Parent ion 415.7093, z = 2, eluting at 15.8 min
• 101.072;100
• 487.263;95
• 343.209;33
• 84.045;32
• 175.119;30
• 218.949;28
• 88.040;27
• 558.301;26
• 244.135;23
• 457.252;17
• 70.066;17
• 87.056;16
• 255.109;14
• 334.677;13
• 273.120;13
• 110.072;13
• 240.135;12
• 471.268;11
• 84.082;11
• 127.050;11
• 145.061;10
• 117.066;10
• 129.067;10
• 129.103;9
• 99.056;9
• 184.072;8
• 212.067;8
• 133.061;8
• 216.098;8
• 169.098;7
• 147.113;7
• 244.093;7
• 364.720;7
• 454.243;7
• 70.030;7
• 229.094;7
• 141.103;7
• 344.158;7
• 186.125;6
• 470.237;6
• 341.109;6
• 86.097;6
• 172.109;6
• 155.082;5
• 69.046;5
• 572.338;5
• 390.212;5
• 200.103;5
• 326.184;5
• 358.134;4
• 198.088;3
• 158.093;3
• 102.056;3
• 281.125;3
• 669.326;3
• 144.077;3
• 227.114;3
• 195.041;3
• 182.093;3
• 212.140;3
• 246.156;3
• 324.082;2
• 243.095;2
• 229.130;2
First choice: GSQAPSQR (prob. 99%)
Mods: none
Formula: C32H55N13O13
Calculated monoisotopic mass: 829.4042 Da
Intensity explained: 53%
Backbone bonds with an ion: 5 of 7
Residues the ladder does not order: G1-S2, S6-Q7
Fragment ions: {"70.07": "imm. P", "84.05": "imm. Q-NH3", "101.07": "imm. Q", "117.07": "a2+", "127.05": "b2-H2O+", "145.06": "b2+", "158.09": "y1-NH3+", "175.12": "y1+", "244.14": "y4++", "255.11": "b3-H2O+", "273.12": "b3+", "334.68": "y6-H2O++", "344.16": "b4+", "390.21": "y3+", "470.24": "y4-NH3+", "487.26": "y4+", "558.30": "y5+"}

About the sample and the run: Biological source: Drosophila melanogaster. Protein digestion was performed with trypsin. The instrument was Q Exactive HF, and the fragmentation method was HCD.